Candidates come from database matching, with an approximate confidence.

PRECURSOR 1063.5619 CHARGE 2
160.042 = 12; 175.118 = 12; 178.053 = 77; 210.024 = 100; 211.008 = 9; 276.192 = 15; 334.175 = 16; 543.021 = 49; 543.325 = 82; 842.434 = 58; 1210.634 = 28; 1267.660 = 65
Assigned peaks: y5 at 543.325, y13 at 1267.660, y8 at 842.434, y12 at 1210.634, b3 at 334.175, y1 at 175.118
Sequences that fit:
1. VYAINAAGVGPASLPSDPVTAR 90%
Formula: C94H152N26O30; Calculated mass: 2125.1168 Da; Error: -3.5 ppm; Matched intensity: 50%; Cleavages seen: 6 of 21; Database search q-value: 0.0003; Organism: Mus musculus; Precursor neutral mass: 2125.109 Da

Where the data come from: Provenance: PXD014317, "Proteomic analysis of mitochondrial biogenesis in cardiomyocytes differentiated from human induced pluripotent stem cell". Species listed for the study: Homo sapiens and Mus musculus. The study asks which mitochondrial pathways and regulators change during differentiation and maturation of cardiomyocytes derived from human induced pluripotent stem cells. Mitochondria-enriched protein extracts from cardiomyocytes made from cardiac-fibroblast- or dermal-fibroblast-derived iPSC lines were profiled at several differentiation days (about 12 to 115), and neonatal and adult mouse hearts were profiled for comparison. Sample details: material: heart; time: neonatal (postnatal day 1); extract: mitochondria-enriched protein extract. The protease used was trypsin. The spectra were recorded on Q Exactive.